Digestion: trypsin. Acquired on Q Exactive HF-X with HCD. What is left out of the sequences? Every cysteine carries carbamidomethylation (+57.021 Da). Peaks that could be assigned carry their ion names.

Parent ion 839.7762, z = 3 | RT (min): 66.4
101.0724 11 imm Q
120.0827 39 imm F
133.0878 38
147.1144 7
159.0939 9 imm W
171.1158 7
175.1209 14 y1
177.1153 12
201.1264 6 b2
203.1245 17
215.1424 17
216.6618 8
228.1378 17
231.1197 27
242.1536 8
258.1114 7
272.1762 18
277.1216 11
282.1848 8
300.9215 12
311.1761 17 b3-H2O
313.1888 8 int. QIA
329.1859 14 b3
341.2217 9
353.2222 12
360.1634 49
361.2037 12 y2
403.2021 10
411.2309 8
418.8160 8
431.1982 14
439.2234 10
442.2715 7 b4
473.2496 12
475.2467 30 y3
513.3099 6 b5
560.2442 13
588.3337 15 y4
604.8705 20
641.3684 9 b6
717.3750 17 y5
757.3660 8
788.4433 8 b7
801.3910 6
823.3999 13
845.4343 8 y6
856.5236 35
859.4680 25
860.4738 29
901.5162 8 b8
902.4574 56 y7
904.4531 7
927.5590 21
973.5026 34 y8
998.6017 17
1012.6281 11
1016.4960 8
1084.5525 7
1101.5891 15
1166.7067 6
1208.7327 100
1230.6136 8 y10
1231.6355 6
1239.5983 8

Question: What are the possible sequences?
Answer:
  VTQIAQFLGTVEEQAGQEINWR | confident, 99%

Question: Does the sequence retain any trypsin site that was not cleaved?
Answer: There are none.

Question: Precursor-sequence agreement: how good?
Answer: The error is +16.2 ppm, given a calculated m/z of 839.7626.

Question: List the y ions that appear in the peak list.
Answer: y1, y2, y3, y4, y5, y6, y7, y8 and y10.